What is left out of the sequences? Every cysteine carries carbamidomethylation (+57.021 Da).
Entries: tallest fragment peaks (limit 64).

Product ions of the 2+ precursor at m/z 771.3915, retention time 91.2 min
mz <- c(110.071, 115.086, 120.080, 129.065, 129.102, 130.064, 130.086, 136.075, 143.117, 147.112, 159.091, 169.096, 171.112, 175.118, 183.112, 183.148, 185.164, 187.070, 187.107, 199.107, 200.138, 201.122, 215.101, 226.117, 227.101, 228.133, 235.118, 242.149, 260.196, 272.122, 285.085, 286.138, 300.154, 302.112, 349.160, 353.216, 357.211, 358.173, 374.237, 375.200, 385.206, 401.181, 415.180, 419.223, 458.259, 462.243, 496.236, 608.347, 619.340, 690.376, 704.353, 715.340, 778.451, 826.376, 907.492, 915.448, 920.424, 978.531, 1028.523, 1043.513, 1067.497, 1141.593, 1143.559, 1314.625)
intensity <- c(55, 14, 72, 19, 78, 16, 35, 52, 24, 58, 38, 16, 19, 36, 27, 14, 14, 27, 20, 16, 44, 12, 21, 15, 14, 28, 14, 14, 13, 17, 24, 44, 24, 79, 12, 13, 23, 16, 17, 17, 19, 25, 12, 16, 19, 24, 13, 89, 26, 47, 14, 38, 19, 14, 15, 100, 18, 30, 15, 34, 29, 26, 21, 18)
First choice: WDVYAEGIPHNIK
Certainty: 99%
Not ruled out: none found
Formula: C72H104N18O20; Calculated monoisotopic mass: 1540.7674 Da; Matched intensity: 40%; Cleavages seen: 9 of 12; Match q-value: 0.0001; Source protein: Arachidonate 12-lipoxygenase, 12R-type-like (LOC115592157, A0A671WZH0); Position in protein: 148-160; Taxon: Sparus aurata
Identified fragments:
- y1, 147.112
- y2, 260.196
- y3, 374.237
- y5, 608.347
- y7, 778.451
- y8, 907.492
- y9, 978.531
- y10, 1141.593
- b2, 302.112
- b3, 401.181
- y1-H2O, 129.102
- y1-NH3, 130.086
- y3-NH3, 357.211
- int EGI, 300.154
- int PHN, 349.160
- int IPHN, 462.243
- imm H, 110.071
- imm Y, 136.075
- imm W, 159.091

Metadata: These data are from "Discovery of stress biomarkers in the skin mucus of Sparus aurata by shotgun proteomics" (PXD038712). Sample from Sparus aurata. Conditions of this sample: material: skin mucus; treatment: repeated net-handling. Proteins were proteolysed with trypsin. Measurements were performed with Q Exactive as the instrument.